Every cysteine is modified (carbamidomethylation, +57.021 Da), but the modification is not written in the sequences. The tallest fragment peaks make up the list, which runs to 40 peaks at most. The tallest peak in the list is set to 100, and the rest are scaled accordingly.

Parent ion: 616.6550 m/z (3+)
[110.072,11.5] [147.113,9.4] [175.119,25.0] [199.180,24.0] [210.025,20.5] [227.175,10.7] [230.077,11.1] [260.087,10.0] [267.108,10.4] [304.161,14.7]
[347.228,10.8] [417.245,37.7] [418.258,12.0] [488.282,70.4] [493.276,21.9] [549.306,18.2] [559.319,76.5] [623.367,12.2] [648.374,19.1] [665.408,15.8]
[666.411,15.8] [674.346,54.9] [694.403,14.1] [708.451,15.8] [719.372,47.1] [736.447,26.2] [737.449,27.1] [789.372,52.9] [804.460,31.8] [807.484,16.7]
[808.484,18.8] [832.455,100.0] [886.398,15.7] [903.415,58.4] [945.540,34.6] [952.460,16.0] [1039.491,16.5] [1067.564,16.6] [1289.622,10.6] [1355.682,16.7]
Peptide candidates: {"ILEHPELLNDDAAIER": 0.99}
Modified residues: none
Molecular formula: C80H130N22O28
Calculated mass: 1846.9425 Da
Share of listed intensity explained: 68%
Bond coverage: 12 of 15
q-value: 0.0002
From protein: HAM1-like N-terminal domain-containing protein (ACA1_113500, L8H497)
Order not shown by the fragments: E3-H4, P5-E6
Explained peaks:
mz,ion
110.072,H immonium
175.119,y1
199.180,a2
227.175,b2
230.077,internal-ND
267.108,internal-EH
304.161,y2
417.245,y3
488.282,y4
493.276,b4
559.319,y5
674.346,y6
719.372,b6
789.372,y7
804.460,a7
832.455,b7
903.415,y8
945.540,b8
1355.682,y12
Likely also present: LNRLPAAASGDMVMATVK (3+), giving y1 147.113, y3 347.228, y5 549.306, y6 648.374, b6 665.408, b7 736.447, b8 807.484

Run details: Origin (species): Acanthamoeba castellanii str. Neff. Recorded for this sample: strain: Neff; material: purified mature cyst walls. Digestion enzyme: trypsin.